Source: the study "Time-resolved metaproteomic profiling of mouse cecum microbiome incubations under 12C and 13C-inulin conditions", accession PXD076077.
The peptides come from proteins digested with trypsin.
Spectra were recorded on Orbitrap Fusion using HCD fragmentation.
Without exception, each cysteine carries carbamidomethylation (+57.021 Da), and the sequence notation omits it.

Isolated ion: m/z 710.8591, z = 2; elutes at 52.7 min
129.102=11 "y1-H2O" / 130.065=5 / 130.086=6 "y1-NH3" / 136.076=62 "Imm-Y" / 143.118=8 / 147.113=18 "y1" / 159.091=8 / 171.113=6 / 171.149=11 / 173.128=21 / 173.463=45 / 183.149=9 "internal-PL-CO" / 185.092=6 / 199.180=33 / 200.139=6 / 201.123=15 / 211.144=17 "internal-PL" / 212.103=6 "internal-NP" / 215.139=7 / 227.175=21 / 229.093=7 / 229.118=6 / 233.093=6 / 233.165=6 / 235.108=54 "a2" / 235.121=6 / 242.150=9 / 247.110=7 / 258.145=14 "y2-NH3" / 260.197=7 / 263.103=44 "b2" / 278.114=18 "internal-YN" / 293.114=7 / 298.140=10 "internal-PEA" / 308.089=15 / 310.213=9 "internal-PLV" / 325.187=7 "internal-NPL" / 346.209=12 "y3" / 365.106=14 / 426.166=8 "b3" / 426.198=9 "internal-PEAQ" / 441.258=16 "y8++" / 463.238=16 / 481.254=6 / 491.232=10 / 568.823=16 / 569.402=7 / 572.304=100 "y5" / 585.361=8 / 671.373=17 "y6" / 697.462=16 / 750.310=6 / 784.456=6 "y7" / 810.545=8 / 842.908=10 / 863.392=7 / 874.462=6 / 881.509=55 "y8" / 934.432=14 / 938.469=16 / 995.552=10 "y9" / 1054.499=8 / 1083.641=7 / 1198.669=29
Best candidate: DFYNPLVPEAQK (prob. 99%)
Chemical formula: C66H97N15O20
Calculated monoisotopic mass: 1419.7034 Da
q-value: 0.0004
Measured neutral mass: 1419.704 Da